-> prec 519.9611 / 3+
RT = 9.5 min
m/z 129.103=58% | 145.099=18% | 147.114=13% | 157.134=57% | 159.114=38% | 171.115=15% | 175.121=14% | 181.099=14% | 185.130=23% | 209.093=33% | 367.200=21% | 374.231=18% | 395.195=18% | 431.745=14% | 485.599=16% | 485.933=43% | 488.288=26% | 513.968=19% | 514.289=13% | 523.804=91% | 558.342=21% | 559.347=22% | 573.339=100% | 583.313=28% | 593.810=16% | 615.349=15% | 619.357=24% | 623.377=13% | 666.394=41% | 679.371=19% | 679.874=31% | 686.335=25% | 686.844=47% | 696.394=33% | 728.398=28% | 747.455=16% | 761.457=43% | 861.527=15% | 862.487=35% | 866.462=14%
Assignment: EPSVVAIDKTTNKR (99%)
PTMs: none; Formula: C66H116N20O23; Theoretical neutral mass: 1556.8522 Da; Taxon: Acididesulfobacillus acetoxydans; Order taken from the database: E1-P2, S3-V4, T10-K13
Peak annotations: y10^2 = 573.339; y9^2 = 523.804; int(AI-CO) = 157.134; y12^2 = 666.394; y7 = 862.487; b7 = 696.394; b2-H2O = 209.093; b6 = 583.313; y8^2 = 488.288; y5 = 619.357; int(AI) = 185.130; y6^2 = 374.231; b4-H2O = 395.195; y6 = 747.455; int(VA) = 171.115; y7^2 = 431.745; y1 = 175.121; prec-NH3^3 = 514.289

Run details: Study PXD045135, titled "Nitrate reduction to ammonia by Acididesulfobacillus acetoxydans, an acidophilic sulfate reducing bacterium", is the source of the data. Taxon: Acididesulfobacillus acetoxydans. Sample conditions: strain: DSM 29876; material: cells; medium: anoxic basal medium with glycerol and yeast extract; time: mid-exponential phase; treatment: sulfate as electron acceptor (20 mM sulfate). Digestion protease: trypsin. The peptide ions were fragmented by HCD; the mass spectrometer was Orbitrap Exploris 480.